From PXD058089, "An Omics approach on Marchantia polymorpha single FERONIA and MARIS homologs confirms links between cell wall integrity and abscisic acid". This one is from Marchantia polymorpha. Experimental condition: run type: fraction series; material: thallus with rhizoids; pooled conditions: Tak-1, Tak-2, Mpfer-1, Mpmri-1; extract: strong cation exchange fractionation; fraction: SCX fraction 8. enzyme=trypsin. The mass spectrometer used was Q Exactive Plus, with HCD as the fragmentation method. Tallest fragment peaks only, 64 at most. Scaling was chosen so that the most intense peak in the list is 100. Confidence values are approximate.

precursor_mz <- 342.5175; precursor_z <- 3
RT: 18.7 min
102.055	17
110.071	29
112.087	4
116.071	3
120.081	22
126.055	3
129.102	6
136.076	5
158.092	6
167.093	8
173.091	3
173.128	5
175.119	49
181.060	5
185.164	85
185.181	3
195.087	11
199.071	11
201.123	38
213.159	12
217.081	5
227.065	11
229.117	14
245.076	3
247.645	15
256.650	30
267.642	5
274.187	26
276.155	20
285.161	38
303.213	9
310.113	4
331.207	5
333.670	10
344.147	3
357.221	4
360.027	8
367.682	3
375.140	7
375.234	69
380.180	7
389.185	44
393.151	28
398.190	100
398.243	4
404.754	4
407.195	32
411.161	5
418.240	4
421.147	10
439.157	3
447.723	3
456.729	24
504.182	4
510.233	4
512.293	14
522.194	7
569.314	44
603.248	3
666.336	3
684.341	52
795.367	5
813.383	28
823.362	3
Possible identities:
* LVEDGHTVR: confident, 99%
Chemical formula: C43H72N14O15; Calculated monoisotopic mass: 1024.5302 Da; Error: +0.5 ppm; Measured neutral mass: 1024.531 Da; Order not shown by the fragments: none
Fragment ions:
398.190	y7-H2O^2
185.164	a2
375.234	y3
684.341	y6
175.119	y1
569.314	y5
201.123	int. TV
285.161	y5^2
407.195	y7^2
256.650	y4^2
110.071	H immonium
813.383	y7
274.187	y2
456.729	y8^2
276.155	y5-H2O^2
102.055	E immonium
247.645	y4-H2O^2
512.293	y4
229.117	int. VE
213.159	b2
227.065	int. ED-H2O
195.087	int. GH
333.670	y6-H2O^2
167.093	int. GH-CO
158.092	y1-NH3
217.081	int. ED-CO
411.161	int. DGHT
173.128	int. TV-CO
795.367	y7-H2O
112.087	R-NH3 immonium
357.221	y3-H2O
310.113	int. DGH
439.157	int. EDGH
245.076	int. ED
447.723	y8-H2O^2
666.336	y6-H2O
344.147	int. VED